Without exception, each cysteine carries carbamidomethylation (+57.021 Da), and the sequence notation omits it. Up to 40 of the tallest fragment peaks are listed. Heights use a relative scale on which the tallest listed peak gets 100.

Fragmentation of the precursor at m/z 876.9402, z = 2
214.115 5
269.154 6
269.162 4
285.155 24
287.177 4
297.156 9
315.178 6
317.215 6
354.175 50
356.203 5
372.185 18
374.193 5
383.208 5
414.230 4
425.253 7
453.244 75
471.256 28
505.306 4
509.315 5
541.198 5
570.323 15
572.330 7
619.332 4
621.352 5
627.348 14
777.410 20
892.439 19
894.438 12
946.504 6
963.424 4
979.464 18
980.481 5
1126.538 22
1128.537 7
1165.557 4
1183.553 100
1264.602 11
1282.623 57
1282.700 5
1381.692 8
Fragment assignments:
y3: 317.22
y5: 505.31
y6: 619.33
y8: 777.41
y9: 892.44
y10: 979.46
y11: 1126.54
y12: 1183.55
y13: 1282.62
y14: 1381.69
b2: 214.12
b3: 285.16
b4: 372.19
b5: 471.26
b6: 570.32
b7: 627.35
y12-H2O: 1165.56
y13-H2O: 1264.60
b4-H2O: 354.18
b5-H2O: 453.24
Proposed peptide: (+43.01)-LGASVVGFSDSANTSLGK
Reliability: probable
Formula: C74H121N21O28
Backbone bonds with an ion: 12 of 17
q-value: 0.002
Protein match: Aspartate carbamoyltransferase catalytic subunit (pyrB, P0A788)
Organism: Escherichia coli

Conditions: The study's record names Saccharomyces cerevisiae and Escherichia coli str. K-12 substr. W3110. Sample conditions: extract: newly synthesised protein eluate (amino acid-blocked streptavidin beads). Cleaved with trypsin. Instrument for these spectra: Bruker Daltonics timsTOF series.